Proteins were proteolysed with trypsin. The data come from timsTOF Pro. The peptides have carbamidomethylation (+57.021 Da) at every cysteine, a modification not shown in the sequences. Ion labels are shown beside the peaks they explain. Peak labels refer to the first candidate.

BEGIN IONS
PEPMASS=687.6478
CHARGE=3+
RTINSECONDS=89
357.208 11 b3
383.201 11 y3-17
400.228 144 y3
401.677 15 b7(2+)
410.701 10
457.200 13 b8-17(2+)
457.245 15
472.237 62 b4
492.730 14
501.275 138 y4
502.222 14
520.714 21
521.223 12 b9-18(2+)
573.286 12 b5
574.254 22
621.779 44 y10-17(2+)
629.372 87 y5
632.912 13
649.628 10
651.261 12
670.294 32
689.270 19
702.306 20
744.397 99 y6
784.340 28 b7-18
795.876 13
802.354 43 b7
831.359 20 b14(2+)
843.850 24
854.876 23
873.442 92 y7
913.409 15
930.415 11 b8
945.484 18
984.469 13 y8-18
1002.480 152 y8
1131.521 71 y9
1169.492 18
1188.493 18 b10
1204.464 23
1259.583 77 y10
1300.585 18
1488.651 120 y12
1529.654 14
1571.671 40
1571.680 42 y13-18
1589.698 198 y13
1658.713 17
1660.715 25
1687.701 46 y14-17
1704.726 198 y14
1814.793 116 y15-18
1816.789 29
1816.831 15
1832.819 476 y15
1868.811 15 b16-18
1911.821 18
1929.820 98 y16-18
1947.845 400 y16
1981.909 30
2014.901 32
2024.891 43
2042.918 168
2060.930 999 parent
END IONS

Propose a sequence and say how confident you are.
#1 LDKDTNDQEEEDKTPQR 99%

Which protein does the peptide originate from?
Serpin peptidase inhibitor, clade G (C1 inhibitor), member 1 (A0A8C1RXI9, Cyprinus carpio), residues 157 to 173; the same sequence is also encoded elsewhere (other genes: 3).

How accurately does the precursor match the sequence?
Against the calculated m/z of 687.6504, the error is -3.8 ppm.

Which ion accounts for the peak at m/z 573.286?
For m/z 573.286, the assignment is b5: the first 5 residues (LDKDT), charge 1+.

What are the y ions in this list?
y3, y4, y5, y6, y7, y8, y9, y10, y12, y13, y14, y15 and y16.